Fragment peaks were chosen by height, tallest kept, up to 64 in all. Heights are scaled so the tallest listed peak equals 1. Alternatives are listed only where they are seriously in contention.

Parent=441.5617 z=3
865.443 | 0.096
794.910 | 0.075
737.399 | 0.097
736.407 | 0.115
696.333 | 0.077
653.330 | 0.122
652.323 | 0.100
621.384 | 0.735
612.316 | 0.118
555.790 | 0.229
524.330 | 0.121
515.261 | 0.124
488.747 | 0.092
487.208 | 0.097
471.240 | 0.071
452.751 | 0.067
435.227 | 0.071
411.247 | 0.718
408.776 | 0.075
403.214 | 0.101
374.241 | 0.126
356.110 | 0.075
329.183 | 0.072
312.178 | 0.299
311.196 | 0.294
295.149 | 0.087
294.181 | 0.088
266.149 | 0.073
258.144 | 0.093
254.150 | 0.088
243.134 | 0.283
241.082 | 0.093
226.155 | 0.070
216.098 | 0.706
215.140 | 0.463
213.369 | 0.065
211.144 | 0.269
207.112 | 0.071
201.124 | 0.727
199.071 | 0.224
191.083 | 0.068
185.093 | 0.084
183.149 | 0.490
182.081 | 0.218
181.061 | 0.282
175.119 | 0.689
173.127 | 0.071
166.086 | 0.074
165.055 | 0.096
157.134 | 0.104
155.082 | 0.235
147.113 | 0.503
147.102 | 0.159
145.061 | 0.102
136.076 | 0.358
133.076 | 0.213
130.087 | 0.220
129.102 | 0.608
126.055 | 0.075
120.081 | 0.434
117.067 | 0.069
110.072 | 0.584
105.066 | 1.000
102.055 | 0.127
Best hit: SQLEEDPIVHR
Confidence: 0.99
Modifications: none; Calculated mass: 1321.6626 Da; Precursor mass error: +0.5 ppm; Intensity explained: 34%; Backbone bonds with an ion: 8 of 10; Measured neutral mass: 1321.663 Da
Peak identities: 102.055 is immonium E, 110.072 is immonium H, 175.119 is y1, 199.071 is b2-NH3, 216.098 is b2, 295.149 is y2-NH3, 311.196 is y5 2+, 312.178 is y2, 329.183 is b3, 411.247 is y3, 487.208 is int LEED, 488.747 is y8-H2O 2+, 524.330 is y4, 621.384 is y5, 736.407 is y6

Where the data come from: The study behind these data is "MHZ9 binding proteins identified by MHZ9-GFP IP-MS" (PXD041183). In terms of species, the sample is from Oryza sativa. Sample details: material: etiolated seedlings; treatment: ethylene; dose: 10 μL/L; time: 8 h ethylene, 2-day-old seedlings; extract: GFP-Trap immunoprecipitation. The enzyme used for digestion was trypsin. These spectra were measured on Q Exactive.